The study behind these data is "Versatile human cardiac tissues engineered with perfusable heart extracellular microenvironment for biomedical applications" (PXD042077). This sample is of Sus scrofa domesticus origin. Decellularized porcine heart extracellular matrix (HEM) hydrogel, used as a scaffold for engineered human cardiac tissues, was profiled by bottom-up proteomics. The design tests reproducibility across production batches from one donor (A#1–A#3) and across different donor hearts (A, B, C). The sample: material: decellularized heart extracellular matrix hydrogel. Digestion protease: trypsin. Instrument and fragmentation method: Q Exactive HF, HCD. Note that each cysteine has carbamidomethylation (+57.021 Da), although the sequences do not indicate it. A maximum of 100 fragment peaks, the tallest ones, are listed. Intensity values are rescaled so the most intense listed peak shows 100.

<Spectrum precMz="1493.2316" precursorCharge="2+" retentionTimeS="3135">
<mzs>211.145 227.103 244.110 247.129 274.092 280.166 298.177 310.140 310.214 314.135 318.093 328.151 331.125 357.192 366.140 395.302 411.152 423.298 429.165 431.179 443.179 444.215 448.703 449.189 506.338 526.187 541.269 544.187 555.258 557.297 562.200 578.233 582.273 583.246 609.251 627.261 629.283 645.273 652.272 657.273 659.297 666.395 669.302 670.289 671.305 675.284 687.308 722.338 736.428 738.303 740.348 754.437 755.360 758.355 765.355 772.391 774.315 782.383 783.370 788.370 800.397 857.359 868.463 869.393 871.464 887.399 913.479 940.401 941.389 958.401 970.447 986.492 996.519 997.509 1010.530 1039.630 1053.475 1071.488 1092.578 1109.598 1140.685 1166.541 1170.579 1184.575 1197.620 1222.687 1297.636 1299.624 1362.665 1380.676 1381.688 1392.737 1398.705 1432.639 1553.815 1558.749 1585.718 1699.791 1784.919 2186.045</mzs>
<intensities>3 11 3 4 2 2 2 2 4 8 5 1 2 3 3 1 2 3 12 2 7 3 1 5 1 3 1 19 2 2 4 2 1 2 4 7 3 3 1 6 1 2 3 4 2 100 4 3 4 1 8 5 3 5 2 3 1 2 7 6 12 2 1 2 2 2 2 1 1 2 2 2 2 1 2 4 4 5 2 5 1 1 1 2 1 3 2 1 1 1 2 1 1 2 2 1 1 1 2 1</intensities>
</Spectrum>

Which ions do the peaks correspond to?
y2 = 247.129; y4 = 449.189; y5 = 578.233; y6 = 675.284; y7 = 788.370; y13 = 1432.639; y20 = 2186.045; b2 = 244.110; b3 = 357.192; b6 = 687.308; b7 = 800.397; b9 = 1010.530; b10 = 1109.598; b11 = 1222.687; b14 = 1553.815; y4-H2O = 431.179; y6-H2O = 657.273; b5-H2O = 555.258; b6-H2O = 669.302; b6-NH3 = 670.289; b7-H2O = 782.383; b7-NH3 = 783.370; b10-NH3 = 1092.578; int. IP = 211.145; int. EP = 227.103; int. TEP-H2O = 310.140; int. PIV = 310.214; int. PES = 314.135; int. SDD = 318.093; int. TEP = 328.151; int. SEN = 331.125; int. IPIV = 423.298; int. PESD = 429.165; int. PTED = 443.179; int. PESDD = 544.187; int. PTEDTT = 645.273

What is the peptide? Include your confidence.
GWISENIPIVITTEPTEDTTIPESDDL
How sure: 99%
Other candidates: none close

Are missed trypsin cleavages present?
Missed sites: 0.

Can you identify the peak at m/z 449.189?
The signal at m/z 449.189 corresponds to y4, namely the last 4 residues (SDDL), charge 1+.

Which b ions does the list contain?
b2, b3, b6, b7, b9, b10, b11 and b14.

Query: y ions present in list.
y2, y4, y5, y6, y7, y13 and y20.